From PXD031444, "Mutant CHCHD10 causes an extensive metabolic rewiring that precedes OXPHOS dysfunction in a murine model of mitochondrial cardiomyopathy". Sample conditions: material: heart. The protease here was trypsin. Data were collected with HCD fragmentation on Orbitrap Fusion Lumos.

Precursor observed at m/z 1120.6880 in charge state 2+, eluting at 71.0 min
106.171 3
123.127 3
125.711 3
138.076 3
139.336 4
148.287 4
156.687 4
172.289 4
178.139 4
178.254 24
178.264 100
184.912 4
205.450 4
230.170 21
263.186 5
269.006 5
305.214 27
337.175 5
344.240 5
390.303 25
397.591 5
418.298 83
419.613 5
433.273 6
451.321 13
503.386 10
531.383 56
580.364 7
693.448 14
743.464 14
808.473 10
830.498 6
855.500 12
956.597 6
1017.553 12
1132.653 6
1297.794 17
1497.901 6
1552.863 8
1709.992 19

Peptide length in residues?
12 residues.

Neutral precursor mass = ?
Evaluating 2 × (m/z − 1.00728) gives 2239.361 Da.

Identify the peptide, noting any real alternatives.
  [TMTpro]-LIPDSIGK[TMTpro]DIEK[TMTpro]	very strong, 99%

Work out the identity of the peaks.
b1 at 418.30 | b2 at 531.38 | cleaved tag at 305.21 | a1 at 390.30 | y10 at 1709.99 | y6 at 1297.79 | y3 at 693.45 | b4 at 743.46 | y1 at 451.32 | y10^2 at 855.50 | a2 at 503.39 | y4 at 808.47 | y2 at 580.36 | b5 at 830.50 | y8 at 1497.90

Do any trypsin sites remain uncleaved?
1 (after K8).